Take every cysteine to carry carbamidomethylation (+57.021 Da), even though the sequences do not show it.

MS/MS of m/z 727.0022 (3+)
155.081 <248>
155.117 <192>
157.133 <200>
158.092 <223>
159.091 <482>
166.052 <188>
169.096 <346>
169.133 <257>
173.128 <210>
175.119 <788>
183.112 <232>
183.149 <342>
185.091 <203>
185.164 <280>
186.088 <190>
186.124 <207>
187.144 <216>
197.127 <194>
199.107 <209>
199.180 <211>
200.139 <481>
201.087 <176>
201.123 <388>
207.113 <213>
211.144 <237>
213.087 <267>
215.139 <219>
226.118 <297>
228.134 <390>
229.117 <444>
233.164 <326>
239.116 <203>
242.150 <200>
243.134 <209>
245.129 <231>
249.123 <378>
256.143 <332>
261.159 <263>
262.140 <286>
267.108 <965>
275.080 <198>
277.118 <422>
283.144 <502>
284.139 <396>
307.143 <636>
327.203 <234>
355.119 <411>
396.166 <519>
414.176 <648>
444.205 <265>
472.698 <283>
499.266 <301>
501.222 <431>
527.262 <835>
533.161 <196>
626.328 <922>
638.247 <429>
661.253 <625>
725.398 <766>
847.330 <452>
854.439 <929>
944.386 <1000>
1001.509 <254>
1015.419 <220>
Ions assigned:
944.386	y7
267.108	b2
854.439	b7
626.328	b5
527.262	b4
725.398	b6
414.176	b3
307.143	y2
661.253	y5
396.166	b3-H2O
159.091	immonium W
847.330	y6
229.117	internal-VE
501.222	y4
638.247	internal-PWCGH
277.118	internal-EF
355.119	internal-CGH
284.139	internal-PW
201.123	internal-VE-CO
249.123	internal-EF-CO
169.096	internal-AP
256.143	internal-PW-CO
233.164	internal-FI-CO
499.266	a4
472.698	y7++
444.205	y3
261.159	internal-FI
1001.509	b8
1015.419	y8
239.116	a2
Peptide: HEFIVVEFYAPWCGHCK
ID confidence: near certain, 99%
Modified residues: only the fixed ones
Elemental formula: C102H139N25O25S2
Calculated mass: 2177.9815 Da
Precursor mass error: +1.5 ppm
Neutral mass: 2177.985 Da
Residues whose order the peaks leave open: H1-E2, C16-K17

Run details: Peptides were generated by digestion with trypsin. Spectra were acquired by HCD fragmentation.